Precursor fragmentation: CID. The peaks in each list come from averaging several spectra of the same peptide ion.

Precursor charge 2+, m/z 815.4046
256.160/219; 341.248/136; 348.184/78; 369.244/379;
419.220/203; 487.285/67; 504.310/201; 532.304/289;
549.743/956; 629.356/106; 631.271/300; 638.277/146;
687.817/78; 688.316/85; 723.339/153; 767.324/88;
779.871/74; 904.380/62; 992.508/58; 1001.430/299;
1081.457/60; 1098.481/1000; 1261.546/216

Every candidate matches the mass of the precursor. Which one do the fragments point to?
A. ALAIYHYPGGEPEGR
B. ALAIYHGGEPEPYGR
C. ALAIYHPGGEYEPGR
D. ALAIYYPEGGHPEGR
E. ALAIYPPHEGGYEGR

E fits best. Tally of matched b and y ions: 10 for A, 11 for B, 10 for C, 10 for D and 16 for E.

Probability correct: 0.99
What each peak is: 256.160 b(3), 341.248 a(4), 348.184 internal-AIY, 369.244 b(4), 504.310 a(5), 532.304 b(5), 549.743 y(10)++, 629.356 b(6), 631.271 y(11)++, 638.277 y(6), 687.817 y(12)++, 688.316 y(12)++ iso1, 723.339 y(13)++, 767.324 y(7), 779.871 y(14)++, 904.380 y(8), 992.508 b(9), 1001.430 y(9), 1081.457 y(10)-NH3, 1098.481 y(10), 1261.546 y(11)